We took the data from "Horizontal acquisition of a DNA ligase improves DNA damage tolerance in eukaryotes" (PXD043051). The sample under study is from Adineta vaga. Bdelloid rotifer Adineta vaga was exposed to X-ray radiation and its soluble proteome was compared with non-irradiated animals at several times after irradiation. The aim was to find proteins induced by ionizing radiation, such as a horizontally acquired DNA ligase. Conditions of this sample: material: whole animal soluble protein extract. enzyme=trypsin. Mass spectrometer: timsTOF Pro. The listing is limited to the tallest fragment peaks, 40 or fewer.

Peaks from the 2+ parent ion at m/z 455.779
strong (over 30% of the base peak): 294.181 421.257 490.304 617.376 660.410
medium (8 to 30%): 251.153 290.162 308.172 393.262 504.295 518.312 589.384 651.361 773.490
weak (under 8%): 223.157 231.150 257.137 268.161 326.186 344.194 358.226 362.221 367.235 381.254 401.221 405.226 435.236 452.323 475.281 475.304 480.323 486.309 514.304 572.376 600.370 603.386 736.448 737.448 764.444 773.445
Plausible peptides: {"HLGLPVFK": "65%", "HIGLPVFK": "35%"}
Mass alone cannot separate the I and L versions.
What each peak is (first sequence): 421.257 is b4, 490.304 is y4, 617.376 is b6, 660.410 is y6, 294.181 is y2, 773.490 is y7, 589.384 is a6, 393.262 is a4, 251.153 is b2, 308.172 is b3, 518.312 is b5, 290.162 is b3-H2O, 603.386 is y5, 764.444 is b7, 736.448 is a7, 367.235 is int GLPV, 223.157 is a2